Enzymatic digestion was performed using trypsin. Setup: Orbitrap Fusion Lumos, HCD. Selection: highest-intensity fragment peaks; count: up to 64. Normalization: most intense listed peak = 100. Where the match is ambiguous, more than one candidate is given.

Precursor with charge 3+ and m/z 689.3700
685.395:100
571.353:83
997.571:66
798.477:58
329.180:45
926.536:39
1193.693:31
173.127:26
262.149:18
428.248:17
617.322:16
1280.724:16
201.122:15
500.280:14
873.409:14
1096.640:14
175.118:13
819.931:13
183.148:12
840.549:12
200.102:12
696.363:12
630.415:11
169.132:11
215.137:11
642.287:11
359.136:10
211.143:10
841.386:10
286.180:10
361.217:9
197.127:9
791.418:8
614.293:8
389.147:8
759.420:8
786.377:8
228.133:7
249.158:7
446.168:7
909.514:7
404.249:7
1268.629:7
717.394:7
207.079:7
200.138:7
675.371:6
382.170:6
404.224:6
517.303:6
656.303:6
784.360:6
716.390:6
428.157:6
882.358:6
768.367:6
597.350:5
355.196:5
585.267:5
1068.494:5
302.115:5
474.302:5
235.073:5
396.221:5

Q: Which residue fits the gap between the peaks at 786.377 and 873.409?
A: The spacing of 87.032 matches serine (S), whose residue mass is 87.032.

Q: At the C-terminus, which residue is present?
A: The residue is arginine (R).

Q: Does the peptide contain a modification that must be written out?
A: Yes. To be listed: oxidation on M8.

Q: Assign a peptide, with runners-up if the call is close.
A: SLQVGPGM[+15.9949]SPVAQINPLVSR (confidence 99%)

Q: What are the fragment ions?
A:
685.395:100 y6
571.353:83 y5
997.571:66 y9
798.477:58 y7
329.180:45 b3
926.536:39 y8
1193.693:31 y11
173.127:26 a2
262.149:18 y2
428.248:17 b4
617.322:16 ?
1280.724:16 y12
201.122:15 b2
500.280:14 ?
873.409:14 b9
1096.640:14 y10
175.118:13 y1
819.931:13 y16^2+
183.148:12 internal PL-CO
840.549:12 ?
200.102:12 internal AQ
696.363:12 ?
630.415:11 ?
169.132:11 internal PV-CO
215.137:11 ?
642.287:11 ?
359.136:10 internal GPGM[+15.9949]
211.143:10 internal PL
841.386:10 ?
286.180:10 y5^2+
361.217:9 y3
197.127:9 internal PV
791.418:8 y15^2+
614.293:8 ?
389.147:8 internal PGM[+15.9949]S
759.420:8 y15-CH4SO^2+
786.377:8 b8
228.133:7 internal QV
249.158:7 ?
446.168:7 ?
909.514:7 y8-NH3
404.249:7 ?
1268.629:7 b13
717.394:7 ?
207.079:7 internal M[+15.9949]S-CO
200.138:7 internal QV-CO
675.371:6 ?
382.170:6 ?
404.224:6 ?
517.303:6 ?
656.303:6 ?
784.360:6 ?
716.390:6 ?
428.157:6 ?
882.358:6 ?
768.367:6 b8-H2O
597.350:5 y11^2+
355.196:5 internal SPVA
585.267:5 internal PGM[+15.9949]SPV
1068.494:5 ?
302.115:5 internal PGM[+15.9949]
474.302:5 y4
235.073:5 internal M[+15.9949]S
396.221:5 internal PVAQ